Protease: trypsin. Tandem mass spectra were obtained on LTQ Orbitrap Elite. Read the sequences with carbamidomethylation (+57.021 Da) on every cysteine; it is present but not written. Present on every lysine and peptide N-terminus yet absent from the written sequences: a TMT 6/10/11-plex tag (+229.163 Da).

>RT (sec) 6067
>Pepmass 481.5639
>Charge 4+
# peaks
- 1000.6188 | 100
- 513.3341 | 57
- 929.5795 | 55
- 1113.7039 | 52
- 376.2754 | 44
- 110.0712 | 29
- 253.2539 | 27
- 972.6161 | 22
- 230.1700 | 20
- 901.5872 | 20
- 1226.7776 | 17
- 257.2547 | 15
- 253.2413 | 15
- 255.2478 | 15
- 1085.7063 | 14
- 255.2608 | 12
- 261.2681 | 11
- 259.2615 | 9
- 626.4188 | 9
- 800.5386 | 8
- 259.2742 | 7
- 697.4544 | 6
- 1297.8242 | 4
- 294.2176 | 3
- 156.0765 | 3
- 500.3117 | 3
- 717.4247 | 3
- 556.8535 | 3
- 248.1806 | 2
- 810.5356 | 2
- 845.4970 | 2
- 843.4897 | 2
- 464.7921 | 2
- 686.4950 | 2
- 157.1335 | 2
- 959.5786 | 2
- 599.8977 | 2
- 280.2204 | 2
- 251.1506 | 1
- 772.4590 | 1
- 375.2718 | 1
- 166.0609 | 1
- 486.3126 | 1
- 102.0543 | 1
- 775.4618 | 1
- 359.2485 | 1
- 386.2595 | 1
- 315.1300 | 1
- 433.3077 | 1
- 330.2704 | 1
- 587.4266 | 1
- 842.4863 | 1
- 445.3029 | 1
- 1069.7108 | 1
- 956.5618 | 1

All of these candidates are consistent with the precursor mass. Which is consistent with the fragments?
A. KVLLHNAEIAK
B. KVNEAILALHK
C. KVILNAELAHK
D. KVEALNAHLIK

B.

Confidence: high, 99%
Explained peaks: 102.0543 imm(E); 110.0712 imm(H); 230.1700 cleaved tag; 251.1506 int(LH); 294.2176 b1 2+; 315.1300 int(NEA); 359.2485 y1-NH3; 376.2754 y1; 513.3341 y2; 587.4266 b1; 626.4188 y3; 686.4950 b2; 697.4544 y4; 800.5386 b3; 810.5356 y5; 901.5872 a4; 929.5795 b4; 1000.6188 b5; 1085.7063 a6; 1113.7039 b6; 1226.7776 b7; 1297.8242 b8